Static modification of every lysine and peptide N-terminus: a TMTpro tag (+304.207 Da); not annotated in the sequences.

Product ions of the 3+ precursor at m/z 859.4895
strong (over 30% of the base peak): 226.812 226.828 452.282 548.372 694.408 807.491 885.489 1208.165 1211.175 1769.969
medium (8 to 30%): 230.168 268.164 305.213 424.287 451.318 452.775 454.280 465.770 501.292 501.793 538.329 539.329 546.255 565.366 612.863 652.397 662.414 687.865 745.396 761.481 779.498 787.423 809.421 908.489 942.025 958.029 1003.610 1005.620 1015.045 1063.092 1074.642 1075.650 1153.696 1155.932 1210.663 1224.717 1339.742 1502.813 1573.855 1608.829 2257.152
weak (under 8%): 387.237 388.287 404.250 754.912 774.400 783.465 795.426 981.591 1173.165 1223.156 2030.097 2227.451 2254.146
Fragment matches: no ion series assigned
Proposed sequence: unassigned
Observed mass: 2575.447 Da

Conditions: Proteins were proteolysed with trypsin. Recorded on Orbitrap Fusion Lumos.